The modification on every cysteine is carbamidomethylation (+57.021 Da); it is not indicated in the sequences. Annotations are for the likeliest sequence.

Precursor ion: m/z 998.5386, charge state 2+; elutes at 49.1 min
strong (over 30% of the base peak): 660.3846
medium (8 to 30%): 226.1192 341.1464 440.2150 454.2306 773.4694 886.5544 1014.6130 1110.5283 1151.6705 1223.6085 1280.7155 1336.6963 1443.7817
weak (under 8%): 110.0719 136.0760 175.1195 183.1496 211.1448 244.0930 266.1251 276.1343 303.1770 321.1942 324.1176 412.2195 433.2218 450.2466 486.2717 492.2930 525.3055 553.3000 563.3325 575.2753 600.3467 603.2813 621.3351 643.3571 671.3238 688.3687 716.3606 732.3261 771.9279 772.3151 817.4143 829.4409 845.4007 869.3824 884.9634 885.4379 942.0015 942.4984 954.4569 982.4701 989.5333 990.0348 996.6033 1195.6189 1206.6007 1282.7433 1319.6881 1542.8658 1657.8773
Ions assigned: 175.12 y1, 303.18 y2, 450.25 y3, 563.33 y4, 660.38 y5, 773.47 y6, 886.55 y7, 1014.61 y8, 1151.67 y9, 1280.72 y10, 1443.78 y11, 771.93 y12++, 1657.88 y13, 829.44 y13++, 942.00 y15++, 211.14 b2, 454.23 b4, 553.30 b5, 716.36 b6, 845.40 b7, 982.47 b8, 1110.53 b9, 1223.61 b10, 1336.70 b11, 433.22 y3-NH3, 643.36 y5-NH3, 884.96 y14-NH3++, 321.19 b3-H2O, 183.15 a2, 525.31 a5, 688.37 a6, 817.41 a7, 1195.62 a10, 989.53 prec-H2O++, 990.03 prec-NH3++, 226.12 int. PQ, 244.09 int. QD, 266.13 int. HQ, 276.13 int. FQ, 341.15 int. PQD, 440.22 int. PQDV, 486.27 int. PLFQ, 492.29 int. HQLI, 603.28 int. PQDVY, 732.33 int. PQDVYE, 110.07 Imm-H, 136.08 Imm-Y, 942.50 y15++ M+1
Proposed sequence: LPQDVYEHQLIPLFQR (prob. 99%)
Modified residues: none
Molecular formula: C93H142N24O25
Theoretical neutral mass: 1995.0578 Da
Mass error: +2.4 ppm
Share of listed intensity explained: 93%
Neutral mass: 1995.063 Da
Residues whose order the peaks leave open: none

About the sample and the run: Origin (species): Homo sapiens. The proteins underwent trypsin digestion. MS/MS fragmentation: HCD.